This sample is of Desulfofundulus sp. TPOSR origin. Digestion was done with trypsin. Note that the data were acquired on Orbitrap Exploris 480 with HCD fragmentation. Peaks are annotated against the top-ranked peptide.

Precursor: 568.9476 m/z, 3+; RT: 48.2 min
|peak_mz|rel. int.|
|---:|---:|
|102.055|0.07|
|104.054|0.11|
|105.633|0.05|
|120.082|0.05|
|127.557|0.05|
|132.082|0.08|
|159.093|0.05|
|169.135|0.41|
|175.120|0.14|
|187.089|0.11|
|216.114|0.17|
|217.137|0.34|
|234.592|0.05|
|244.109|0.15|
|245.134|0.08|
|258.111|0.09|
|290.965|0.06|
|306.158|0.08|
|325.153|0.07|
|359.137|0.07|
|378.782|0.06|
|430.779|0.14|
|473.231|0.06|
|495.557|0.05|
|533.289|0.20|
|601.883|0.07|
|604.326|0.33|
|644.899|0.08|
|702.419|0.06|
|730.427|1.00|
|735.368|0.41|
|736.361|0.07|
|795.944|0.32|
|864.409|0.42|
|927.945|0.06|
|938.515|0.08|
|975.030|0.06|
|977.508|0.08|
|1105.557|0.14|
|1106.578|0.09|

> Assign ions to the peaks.
imm. E	102.06
imm. M	104.05
imm. W	159.09
y1	175.12
a2	216.11
b2	244.11
internal DAA	258.11
y2	306.16
b3	359.14
y4	533.29
y5	604.33
y6	735.37
y7	864.41
y10	1105.56

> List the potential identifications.
GWDAAVGAIEMANLMR
Reliability: almost certain